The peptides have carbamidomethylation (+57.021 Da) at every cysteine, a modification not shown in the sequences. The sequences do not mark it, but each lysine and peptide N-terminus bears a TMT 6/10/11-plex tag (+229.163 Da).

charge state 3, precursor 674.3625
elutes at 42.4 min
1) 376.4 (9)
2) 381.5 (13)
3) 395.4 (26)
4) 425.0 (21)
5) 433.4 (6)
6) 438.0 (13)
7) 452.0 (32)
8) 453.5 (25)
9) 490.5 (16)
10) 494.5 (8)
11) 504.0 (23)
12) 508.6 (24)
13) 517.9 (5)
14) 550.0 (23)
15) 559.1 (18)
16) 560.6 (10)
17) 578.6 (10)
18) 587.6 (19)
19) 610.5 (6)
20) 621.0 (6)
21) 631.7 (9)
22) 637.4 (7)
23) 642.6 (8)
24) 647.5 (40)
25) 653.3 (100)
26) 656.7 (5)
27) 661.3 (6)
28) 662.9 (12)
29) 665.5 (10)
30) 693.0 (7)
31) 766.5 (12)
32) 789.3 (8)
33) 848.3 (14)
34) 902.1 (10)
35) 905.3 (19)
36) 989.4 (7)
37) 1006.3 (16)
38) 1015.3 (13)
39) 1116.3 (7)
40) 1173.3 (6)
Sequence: QM[+15.9949]FHIITGPNM[+15.9949]GGK (99%)
PTMs: oxidation on M2 and oxidation on M11; Formula: C83[13C]8H147N21[15N]2O24S2; Precursor mass error: +0.8 ppm; Share of listed intensity explained: 50%; Bonds covered: 7 of 13; From protein: DNA mismatch repair protein Msh2 (MSH2, P43246); Location: 662-675
Fragment assignments: 452.0: b5^2+ | 395.4: b4^2+ | 453.5: y7^2+ | 508.6: b6^2+ | 504.0: y8^2+ | 905.3: y7 | 587.6: b8^2+ | 559.1: b7^2+ | 1006.3: y8 | 848.3: y6 | 1015.3: b6 | 766.5: b11^2+ | 560.6: y9^2+ | 902.1: b5 | 376.4: y1 or y5^2+ | 789.3: b4 | 989.4: y8-17 | 1116.3: b7 | 693.0: b10^2+ | 637.4: y4 | 1173.3: b8

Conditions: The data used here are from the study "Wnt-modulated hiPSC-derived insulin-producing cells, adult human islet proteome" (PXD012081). The sample derives from Homo sapiens. Digestion of the proteins employed trypsin. Measured on Orbitrap Fusion (CID). The fragment scans are low resolution (about ±0.5 m/z).